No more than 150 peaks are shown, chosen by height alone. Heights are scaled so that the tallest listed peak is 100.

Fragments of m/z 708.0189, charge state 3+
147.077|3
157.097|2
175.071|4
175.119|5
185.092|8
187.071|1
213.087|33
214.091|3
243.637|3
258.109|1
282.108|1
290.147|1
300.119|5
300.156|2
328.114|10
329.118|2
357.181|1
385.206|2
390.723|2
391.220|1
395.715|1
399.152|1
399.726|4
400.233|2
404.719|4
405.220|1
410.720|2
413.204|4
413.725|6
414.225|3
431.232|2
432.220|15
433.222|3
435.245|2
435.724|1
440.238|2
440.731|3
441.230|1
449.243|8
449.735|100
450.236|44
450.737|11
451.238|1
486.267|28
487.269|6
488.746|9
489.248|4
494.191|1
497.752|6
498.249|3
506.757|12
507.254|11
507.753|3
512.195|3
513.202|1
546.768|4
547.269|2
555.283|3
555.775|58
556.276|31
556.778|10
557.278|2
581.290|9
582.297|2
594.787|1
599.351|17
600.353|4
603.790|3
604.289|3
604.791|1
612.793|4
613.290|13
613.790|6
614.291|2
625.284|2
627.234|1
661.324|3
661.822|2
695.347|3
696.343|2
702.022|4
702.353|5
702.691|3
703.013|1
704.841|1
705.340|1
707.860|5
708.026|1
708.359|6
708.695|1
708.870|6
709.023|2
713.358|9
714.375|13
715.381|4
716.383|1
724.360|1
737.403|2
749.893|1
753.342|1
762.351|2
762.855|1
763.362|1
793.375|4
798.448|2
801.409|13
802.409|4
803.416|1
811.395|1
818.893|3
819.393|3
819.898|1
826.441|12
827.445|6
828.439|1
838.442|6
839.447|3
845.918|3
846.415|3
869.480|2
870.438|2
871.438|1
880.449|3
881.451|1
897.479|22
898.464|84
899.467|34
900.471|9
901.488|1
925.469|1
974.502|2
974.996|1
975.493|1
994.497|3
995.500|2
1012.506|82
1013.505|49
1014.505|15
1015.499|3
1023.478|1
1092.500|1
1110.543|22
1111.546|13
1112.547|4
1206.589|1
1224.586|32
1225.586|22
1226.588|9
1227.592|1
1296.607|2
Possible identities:
1. SSTRPPSIADPDPSDLPVDR (0.99)
Precursor mass error: +0.5 ppm; Intensity explained: 91%; Precursor neutral mass: 2121.035 Da; Order taken from the database: T3-R4, P5-S7, P17-V18
Ions assigned:
175.119,y(1)
290.147,y(2)
486.267,y(4)
243.637,y(4)(2+)
599.351,y(5)
714.375,y(6)
801.409,y(7)
898.464,y(8)
449.735,y(8)(2+)
1110.543,y(10)
555.775,y(10)(2+)
613.290,y(11)(2+)
1296.607,y(12)
845.918,y(16)(2+)
175.071,b(2)
432.220,b(4)
713.358,b(7)
357.181,b(7)(2+)
826.441,b(8)
413.725,b(8)(2+)
897.479,b(9)
449.243,b(9)(2+)
1012.506,b(10)
506.757,b(10)(2+)
555.283,b(11)(2+)
1224.586,b(12)
612.793,b(12)(2+)
661.324,b(13)(2+)
704.841,b(14)(2+)
762.351,b(15)(2+)
818.893,b(16)(2+)
258.109,b(3)-H2O
695.347,b(7)-H2O
404.719,b(8)-H2O(2+)
880.449,b(9)-NH3
440.238,b(9)-H2O(2+)
440.731,b(9)-NH3(2+)
994.497,b(10)-H2O
497.752,b(10)-H2O(2+)
546.768,b(11)-NH3(2+)
603.790,b(12)-H2O(2+)
604.289,b(12)-NH3(2+)
753.342,b(15)-H2O(2+)
147.077,a(2)
798.448,a(8)
869.480,a(9)
157.097,PS-CO internal
185.092,PS internal
187.071,AD internal
213.087,DP internal
282.108,DPS-H2O internal
300.119,DPS internal
300.156,IAD internal
328.114,DPD internal
399.152,ADPD internal
413.204,PSDL internal
512.195,PDPSD internal
581.290,PPSIAD internal
625.284,PDPSDL internal
214.091,DP internal+i
329.118,DPD internal+i
405.220,b(8)-H2O(2+)+i
414.225,b(8)(2+)+i
433.222,b(4)+i
441.230,b(9)-NH3(2+)+i
450.236,y(8)(2+)+i
450.737,y(8)(2+)+2i
451.238,y(8)(2+)+3i
487.269,y(4)+i
498.249,b(10)-H2O(2+)+i
507.254,b(10)(2+)+i
507.753,b(10)(2+)+2i
513.202,PDPSD internal+i
547.269,b(11)-NH3(2+)+i
556.276,y(10)(2+)+i
556.778,y(10)(2+)+2i
557.278,y(10)(2+)+3i
582.297,PPSIAD internal+i
600.353,y(5)+i
604.791,b(12)-NH3(2+)+i
613.790,y(11)(2+)+i
614.291,y(11)(2+)+2i
661.822,b(13)(2+)+i
705.340,b(14)(2+)+i
715.381,y(6)+i
716.383,y(6)+2i
762.855,b(15)(2+)+i
763.362,b(15)(2+)+2i
802.409,y(7)+i
803.416,y(7)+2i
819.393,b(16)(2+)+i
819.898,b(16)(2+)+2i
827.445,b(8)+i
846.415,y(16)(2+)+i
881.451,b(9)-NH3+i
899.467,y(8)+i
900.471,y(8)+2i
995.500,b(10)-H2O+i
1013.505,b(10)+i
1014.505,b(10)+2i
1111.546,y(10)+i
1112.547,y(10)+2i
1225.586,b(12)+i
1226.588,b(12)+2i
1227.592,b(12)+3i

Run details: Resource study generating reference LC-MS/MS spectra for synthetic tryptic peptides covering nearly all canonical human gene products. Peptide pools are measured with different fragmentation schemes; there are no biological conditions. The sample: run type: standard. Tandem mass spectra were obtained by HCD. These are synthetic peptides, not a digest.